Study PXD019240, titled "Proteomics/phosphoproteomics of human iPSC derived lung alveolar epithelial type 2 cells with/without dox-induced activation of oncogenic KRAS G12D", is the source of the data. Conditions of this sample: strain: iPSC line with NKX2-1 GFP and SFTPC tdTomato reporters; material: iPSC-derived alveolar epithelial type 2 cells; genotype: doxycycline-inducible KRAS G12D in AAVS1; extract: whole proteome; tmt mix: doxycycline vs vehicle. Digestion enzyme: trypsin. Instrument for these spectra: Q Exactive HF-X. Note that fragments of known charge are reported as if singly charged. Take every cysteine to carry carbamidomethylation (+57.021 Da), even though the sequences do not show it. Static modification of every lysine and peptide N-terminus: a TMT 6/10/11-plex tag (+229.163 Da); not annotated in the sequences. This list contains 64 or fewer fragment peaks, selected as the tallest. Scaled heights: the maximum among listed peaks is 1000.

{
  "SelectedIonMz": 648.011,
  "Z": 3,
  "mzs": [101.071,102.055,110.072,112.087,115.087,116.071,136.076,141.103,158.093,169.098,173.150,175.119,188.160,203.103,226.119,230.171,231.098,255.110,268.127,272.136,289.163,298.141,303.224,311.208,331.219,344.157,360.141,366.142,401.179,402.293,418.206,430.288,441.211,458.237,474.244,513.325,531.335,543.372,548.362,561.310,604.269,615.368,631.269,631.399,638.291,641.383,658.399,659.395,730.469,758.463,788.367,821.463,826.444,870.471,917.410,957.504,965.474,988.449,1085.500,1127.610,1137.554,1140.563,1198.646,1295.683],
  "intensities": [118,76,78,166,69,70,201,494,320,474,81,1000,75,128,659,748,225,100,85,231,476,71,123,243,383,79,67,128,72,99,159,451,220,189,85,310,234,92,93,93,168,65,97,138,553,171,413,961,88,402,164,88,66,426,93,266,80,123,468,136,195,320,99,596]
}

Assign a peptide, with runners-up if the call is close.
1) TVTQVVPAEGQENGQR, 0.99

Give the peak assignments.
175.119 is y1, 474.244 is y4, 788.367 is y7, 917.410 is y8, 988.449 is y9, 1085.500 is y10, 331.219 is b1, 430.288 is b2, 531.335 is b3, 659.395 is b4, 758.463 is b5, 158.093 is y1-NH3, 513.325 is b3-H2O, 641.383 is b4-H2O, 303.224 is a1, 402.293 is a2, 631.399 is a4, 730.469 is a5, 298.141 is internal PAE, 101.071 is immonium Q, 102.055 is immonium E, 112.087 is immonium R-NH3, 230.171 is tag ion

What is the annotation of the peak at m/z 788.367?
What appears at m/z 788.367 is y7, namely the last 7 residues (GQENGQR), charge 1+.

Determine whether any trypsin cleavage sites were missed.
Missed cleavages: none.